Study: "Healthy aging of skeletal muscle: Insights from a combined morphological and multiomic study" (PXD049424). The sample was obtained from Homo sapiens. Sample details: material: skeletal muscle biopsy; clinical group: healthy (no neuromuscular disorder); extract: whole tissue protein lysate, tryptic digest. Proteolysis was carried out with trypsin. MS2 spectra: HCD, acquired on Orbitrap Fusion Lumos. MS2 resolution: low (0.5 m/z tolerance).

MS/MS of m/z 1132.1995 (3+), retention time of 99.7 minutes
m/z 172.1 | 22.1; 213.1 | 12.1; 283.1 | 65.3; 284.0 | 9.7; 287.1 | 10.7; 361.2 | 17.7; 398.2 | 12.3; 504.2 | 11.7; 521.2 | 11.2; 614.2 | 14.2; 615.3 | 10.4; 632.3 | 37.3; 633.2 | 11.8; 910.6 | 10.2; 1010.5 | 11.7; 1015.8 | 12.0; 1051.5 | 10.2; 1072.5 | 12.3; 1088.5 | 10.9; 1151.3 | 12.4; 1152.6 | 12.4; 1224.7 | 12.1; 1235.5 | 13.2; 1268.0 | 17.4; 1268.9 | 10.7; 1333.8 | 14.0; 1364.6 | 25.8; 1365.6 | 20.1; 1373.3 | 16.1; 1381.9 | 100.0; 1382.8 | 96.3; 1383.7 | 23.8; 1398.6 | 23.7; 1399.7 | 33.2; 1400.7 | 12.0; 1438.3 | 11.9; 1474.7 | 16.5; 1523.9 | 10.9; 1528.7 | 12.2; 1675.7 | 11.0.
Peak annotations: y3 +LTK 361.2, y9 1072.5, y12 +PN(deam)D 1399.7, y13 +E 1528.7, y14 +F 1675.7, y19++ 1151.3, y20++ +F 1224.7, y21++ +S 1268.0, y22++ +M 1333.8, y23++ +P 1381.9, y25++ +GQ 1474.7, y26+++ +P 1015.8, b5 504.2, b6 +Q 632.3, y23-H2O++ 1373.3, b6-H2O 614.2, b6 13C 633.2, y12 13C 1400.7
Putative IDs:
- FSDPGQPMSFVLEFHFEPN(deam)DYFTNSVLTK	tentative, 40%
- FSDPGQPMSFVLEFHFEPNDYFTN(deam)SVLTK	tentative, 40%
- something else	doubtful, 20%